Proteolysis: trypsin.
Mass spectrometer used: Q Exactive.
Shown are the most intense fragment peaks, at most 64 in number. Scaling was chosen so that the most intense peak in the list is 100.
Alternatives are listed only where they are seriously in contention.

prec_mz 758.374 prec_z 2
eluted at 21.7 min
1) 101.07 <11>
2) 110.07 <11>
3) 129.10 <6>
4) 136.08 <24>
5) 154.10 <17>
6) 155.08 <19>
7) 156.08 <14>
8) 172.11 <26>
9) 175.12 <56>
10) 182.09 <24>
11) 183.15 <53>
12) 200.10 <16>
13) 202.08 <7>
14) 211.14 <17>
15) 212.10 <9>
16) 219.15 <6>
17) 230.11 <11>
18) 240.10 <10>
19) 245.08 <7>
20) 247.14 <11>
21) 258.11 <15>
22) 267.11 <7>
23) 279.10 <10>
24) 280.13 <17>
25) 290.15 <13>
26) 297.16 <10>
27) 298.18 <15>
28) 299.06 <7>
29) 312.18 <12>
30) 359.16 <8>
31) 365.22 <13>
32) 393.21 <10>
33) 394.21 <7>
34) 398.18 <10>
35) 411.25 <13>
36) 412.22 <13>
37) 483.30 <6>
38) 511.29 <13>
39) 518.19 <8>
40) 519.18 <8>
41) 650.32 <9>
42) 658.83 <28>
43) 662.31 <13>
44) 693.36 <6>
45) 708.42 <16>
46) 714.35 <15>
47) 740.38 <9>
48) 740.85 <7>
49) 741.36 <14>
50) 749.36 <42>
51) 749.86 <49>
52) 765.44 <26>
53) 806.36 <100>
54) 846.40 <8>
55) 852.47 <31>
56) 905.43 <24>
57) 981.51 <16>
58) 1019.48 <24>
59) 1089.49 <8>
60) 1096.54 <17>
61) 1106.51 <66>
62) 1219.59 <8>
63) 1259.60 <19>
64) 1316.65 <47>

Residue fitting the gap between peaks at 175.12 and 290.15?
Peak-to-peak difference 115.03; matches aspartate (D), residue mass 115.03.

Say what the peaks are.
y8 806.36
y11 1106.51
y1 175.12
int. PI-CO 183.15
precursor-NH3²⁺ 749.86
y13 1316.65
y13²⁺ 658.83
a2 172.11
y9 905.43
y10 1019.48
b2-H2O 182.09
int. PI 211.14
b3-NH3 280.13
b2 200.10
int. PIS 298.18
int. PISNV 511.29
y6 662.31
int. PISN 412.22
y2 290.15
a1 101.07
b3 297.16
b4-NH3 393.21
y13-NH3²⁺ 650.32
y12 1219.59
y11-NH3 1089.49
int. SN 202.08
int. ED 245.08
b7-NH3 693.36

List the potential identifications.
QAPISNVGSGSVEDR [99%]

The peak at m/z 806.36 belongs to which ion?
m/z 806.36 is due to y8, that is, the last 8 residues (GSGSVEDR), charge 1+.